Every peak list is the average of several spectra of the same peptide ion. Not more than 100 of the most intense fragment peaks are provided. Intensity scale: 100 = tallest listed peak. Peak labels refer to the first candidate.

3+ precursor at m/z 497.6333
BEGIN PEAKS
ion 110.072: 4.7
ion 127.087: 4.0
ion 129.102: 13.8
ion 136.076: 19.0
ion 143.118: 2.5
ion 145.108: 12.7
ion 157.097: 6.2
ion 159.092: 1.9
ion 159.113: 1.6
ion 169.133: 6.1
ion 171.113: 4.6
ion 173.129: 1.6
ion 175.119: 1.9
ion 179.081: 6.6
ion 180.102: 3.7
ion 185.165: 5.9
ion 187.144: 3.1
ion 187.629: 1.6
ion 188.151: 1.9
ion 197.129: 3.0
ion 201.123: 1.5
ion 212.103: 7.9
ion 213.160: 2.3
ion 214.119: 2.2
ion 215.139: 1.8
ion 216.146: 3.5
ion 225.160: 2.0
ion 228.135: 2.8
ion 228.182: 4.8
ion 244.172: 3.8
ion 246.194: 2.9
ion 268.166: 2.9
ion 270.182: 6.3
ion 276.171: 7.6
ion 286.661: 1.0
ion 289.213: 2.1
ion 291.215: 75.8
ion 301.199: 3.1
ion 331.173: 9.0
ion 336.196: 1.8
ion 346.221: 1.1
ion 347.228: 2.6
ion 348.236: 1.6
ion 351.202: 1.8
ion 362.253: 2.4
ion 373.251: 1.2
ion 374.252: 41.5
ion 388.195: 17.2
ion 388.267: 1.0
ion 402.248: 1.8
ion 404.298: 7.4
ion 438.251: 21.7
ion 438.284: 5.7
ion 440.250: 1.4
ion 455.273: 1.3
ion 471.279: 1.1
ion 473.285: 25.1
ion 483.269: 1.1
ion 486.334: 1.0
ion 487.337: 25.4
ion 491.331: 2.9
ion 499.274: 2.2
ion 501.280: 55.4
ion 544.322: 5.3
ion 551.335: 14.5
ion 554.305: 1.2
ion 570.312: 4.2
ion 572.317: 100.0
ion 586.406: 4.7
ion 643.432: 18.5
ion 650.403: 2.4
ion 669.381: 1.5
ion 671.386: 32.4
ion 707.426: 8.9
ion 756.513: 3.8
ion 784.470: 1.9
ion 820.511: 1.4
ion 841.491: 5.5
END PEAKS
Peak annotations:
291.215,y1
438.251,y2
551.335,y3
276.171,y3++
650.403,y4
707.426,y5
820.511,y6
216.146,b1
331.173,b2
388.195,b3
501.280,b4
572.317,b5
671.386,b6
784.470,b7
841.491,b8
374.252,y2-CH4SO
487.337,y3-CH4SO
244.172,y3-CH4SO++
586.406,y4-CH4SO
643.432,y5-CH4SO
756.513,y6-CH4SO
402.248,y6-NH3++
483.269,b4-H2O
554.305,b5-H2O
188.151,a1
473.285,a4
544.322,a5
129.102,int. GV-CO
143.118,int. GL-CO
157.097,int. GV
171.113,int. GL
185.165,int. VI-CO
213.160,int. VI
270.182,int. VIG
145.108,cleaved tag
ID: (+144.10)-ADGLAVIGVLM(+15.99)K(+144.10) [very strong]
Molecular formula: C61[13C]6H119N15[15N]2O18S
Theoretical neutral mass: 1489.8782 Da
Bonds covered: 11 of 11
Residues the ladder does not order: none

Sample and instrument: Taxon: Plasmodium falciparum. Peptides were fragmented with HCD.